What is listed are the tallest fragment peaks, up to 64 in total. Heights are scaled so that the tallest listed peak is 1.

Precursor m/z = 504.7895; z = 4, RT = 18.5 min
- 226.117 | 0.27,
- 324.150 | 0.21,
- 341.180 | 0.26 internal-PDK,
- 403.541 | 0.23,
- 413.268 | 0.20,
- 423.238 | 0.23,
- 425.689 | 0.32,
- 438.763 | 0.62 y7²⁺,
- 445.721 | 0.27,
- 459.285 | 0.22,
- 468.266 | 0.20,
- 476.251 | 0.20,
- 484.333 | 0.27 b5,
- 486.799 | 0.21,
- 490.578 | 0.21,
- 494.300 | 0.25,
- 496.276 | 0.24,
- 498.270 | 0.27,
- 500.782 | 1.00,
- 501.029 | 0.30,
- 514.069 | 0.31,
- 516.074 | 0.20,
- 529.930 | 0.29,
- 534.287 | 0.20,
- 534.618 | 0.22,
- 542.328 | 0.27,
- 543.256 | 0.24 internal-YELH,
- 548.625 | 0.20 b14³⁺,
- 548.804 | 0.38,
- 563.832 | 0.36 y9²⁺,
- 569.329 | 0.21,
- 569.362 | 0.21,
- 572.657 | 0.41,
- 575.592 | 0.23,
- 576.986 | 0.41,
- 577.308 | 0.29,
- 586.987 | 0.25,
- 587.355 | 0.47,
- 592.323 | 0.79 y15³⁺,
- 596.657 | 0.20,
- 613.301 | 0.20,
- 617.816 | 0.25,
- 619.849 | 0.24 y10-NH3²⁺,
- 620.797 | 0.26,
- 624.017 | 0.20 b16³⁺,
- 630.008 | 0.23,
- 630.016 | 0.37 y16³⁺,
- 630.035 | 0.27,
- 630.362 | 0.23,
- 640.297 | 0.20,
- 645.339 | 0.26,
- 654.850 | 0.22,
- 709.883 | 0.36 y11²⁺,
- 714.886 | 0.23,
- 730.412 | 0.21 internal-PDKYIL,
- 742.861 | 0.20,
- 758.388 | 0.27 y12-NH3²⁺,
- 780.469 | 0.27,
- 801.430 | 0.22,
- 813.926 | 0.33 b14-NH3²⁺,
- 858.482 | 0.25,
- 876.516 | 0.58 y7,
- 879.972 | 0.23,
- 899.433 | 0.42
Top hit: KLGGKNYELHPDKYILK (prob. 0.99)
Mods: none
Calculated mass: 2015.1204 Da
Backbone bonds with an ion: 8 of 16
Residues whose order the peaks leave open: G3-K5, Y7-E8, L9-H10, P11-Y14

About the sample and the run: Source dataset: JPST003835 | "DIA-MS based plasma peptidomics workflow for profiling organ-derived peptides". Organism of origin: Mus musculus. Sample details: material: liver; extract: endogenous peptide extract. Data were acquired on peptides that had not been treated with a protease. The instrument was timsTOF HT.